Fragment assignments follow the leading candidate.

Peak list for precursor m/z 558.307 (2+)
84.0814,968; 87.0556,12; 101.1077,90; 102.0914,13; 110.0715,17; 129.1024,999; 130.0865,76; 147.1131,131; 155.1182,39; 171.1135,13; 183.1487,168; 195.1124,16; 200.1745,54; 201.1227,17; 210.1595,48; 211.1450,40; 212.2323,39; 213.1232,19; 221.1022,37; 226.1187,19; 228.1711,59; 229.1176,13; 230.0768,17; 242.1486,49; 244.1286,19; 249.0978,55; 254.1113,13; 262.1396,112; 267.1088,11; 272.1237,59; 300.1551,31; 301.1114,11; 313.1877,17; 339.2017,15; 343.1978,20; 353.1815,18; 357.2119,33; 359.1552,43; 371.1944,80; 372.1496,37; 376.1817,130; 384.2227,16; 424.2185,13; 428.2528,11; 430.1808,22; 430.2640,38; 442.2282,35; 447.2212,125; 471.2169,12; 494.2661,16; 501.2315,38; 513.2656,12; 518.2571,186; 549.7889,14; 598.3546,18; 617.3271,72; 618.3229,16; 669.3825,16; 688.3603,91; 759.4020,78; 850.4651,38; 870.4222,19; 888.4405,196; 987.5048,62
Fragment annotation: Imm-K-NH3 84.0814; Imm-N 87.0556; a1 101.1077; y1-H2O 129.1024; y1-NH3 130.0865; y1 147.1131; a2 200.1745; b2-H2O 210.1595; b2-NH3 211.1450; b2 228.1711; internal-AAV 242.1486; y2-H2O 244.1286; internal-EAA-H2O 254.1113; y2 262.1396; internal-EAA 272.1237; y6-H2O^2+ 300.1551; internal-AAVA 313.1877; b3-H2O 339.2017; b3 357.2119; y3-NH3 359.1552; y8-H2O^2+ 371.1944; internal-AAND 372.1496; y3 376.1817; b4 428.2528; y4 447.2212; y10^2+ 494.2661; y5-NH3 501.2315; y5 518.2571; prec-NH3^2+ 549.7889; b6 598.3546; y6 617.3271; b7 669.3825; y7 688.3603; y8 759.4020; y9-H2O 870.4222; y9 888.4405; y10 987.5048
Best match: KVEAAVAANDK (99%)
Modified residues: none; Molecular formula: C47H82N14O17; Theoretical neutral mass: 1114.5982 Da; Explained intensity: 85%; Bonds covered: 10 of 10; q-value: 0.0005

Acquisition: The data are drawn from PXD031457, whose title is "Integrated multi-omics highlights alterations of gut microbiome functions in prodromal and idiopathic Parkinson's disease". Conditions of this sample: organism: human gut metagenome; material: feces; clinical group: idiopathic REM sleep behaviour disorder. For digestion, trypsin was used. Instrument | Q Exactive HF.